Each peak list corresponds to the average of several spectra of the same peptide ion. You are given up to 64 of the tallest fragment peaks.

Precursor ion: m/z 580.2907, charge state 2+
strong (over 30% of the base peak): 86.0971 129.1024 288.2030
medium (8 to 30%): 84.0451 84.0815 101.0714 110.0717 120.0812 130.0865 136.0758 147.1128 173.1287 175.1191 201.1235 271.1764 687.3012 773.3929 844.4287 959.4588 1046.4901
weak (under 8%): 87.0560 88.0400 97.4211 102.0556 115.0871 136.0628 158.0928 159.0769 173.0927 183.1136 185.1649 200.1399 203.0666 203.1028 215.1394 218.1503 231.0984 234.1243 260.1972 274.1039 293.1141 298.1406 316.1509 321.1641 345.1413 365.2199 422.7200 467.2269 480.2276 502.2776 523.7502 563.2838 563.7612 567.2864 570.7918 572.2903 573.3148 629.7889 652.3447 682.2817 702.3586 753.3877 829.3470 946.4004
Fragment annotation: 147.1128 [y1 +K], 218.1503 [y2 +A], 365.2199 [y3 +F], 502.2776 [y4 +H], 573.3148 [y5 +A], 702.3586 [y6 +Q[Deamidated]], 773.3929 [y7 +A], 844.4287 [y8 +A], 422.7200 [y8^2], 959.4588 [y9 +D], 1046.4901 [y10 +S], 523.7502 [y10^2], 201.1235 [b2 +IS], 316.1509 [b3 +D], 129.1024 [y1-18], 130.0865 [y1-17], 200.1399 [y2-18], 183.1136 [b2-18], 298.1406 [b3-18], 173.1287 [a2], 203.0666 [internal SD], 274.1039 [internal SDA], 345.1413 [internal SDAA], 84.0815 [imm(K-17)], 86.0971 [imm(L/I)], 88.0400 [imm(D)], 110.0717 [imm(H)], 120.0812 [imm(F)]
ID: ISDAAQ[Deamidated]AHFAK
Confidence: near certain, 99%
Molecular formula: C51H78N14O17 | Calculated monoisotopic mass: 1158.5669 Da | Explained intensity: 61% | Cleavages seen: 10 of 10 | From protein: Fe/S biogenesis protein NfuA (nfuA, P63020) | Protein positions: 4-14 | Species: Escherichia coli | Order not shown by the fragments: none

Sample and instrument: Source species: Escherichia coli. Peptide fragmentation: HCD.